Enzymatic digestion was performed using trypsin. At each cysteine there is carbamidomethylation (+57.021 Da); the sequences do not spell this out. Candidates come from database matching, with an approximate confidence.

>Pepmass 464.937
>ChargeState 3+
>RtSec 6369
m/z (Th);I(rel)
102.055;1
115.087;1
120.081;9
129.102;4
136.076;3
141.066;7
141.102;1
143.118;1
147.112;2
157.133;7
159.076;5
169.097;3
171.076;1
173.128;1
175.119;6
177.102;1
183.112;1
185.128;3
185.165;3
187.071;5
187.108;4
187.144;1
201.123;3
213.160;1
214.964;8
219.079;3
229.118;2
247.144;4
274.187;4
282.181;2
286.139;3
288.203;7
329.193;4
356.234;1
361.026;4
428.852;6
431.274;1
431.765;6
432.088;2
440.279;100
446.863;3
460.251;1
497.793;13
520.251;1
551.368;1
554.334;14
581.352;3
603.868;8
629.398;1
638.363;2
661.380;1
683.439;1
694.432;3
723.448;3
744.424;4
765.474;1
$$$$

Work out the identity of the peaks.
y_8++ 440.279 | y_10++ 554.334 | y_9++ 497.793 | y_11++ 603.868 | int. AL-CO 157.133 | y_8-NH3++ 431.765 | y_1 175.119 | b_2 187.071 | a_2 159.076 | y_3 329.193 | int. VL-CO 185.165 | y_5-NH3 581.352 | int. PA 169.097 | int. AL 185.128 | b_3 286.139 | y_6-NH3 694.432 | int. LD-CO 201.123 | int. LD 229.118 | int. PAL 282.181 | int. PA-CO 141.102 | int. PALLR 551.368 | y_12++ 661.380 | y_7-NH3 765.474 | int. VL 213.160 | y_6++ 356.234

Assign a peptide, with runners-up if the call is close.
ADVLDPALLRPGR, 99%

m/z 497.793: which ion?
At m/z 497.793 the ion is y_9++, which denotes the last 9 residues (DPALLRPGR), charge 2+.

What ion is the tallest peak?
The peak at m/z 440.279 comes from y_8++, that is, the last 8 residues (PALLRPGR), charge 2+.

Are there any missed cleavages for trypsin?
None were missed.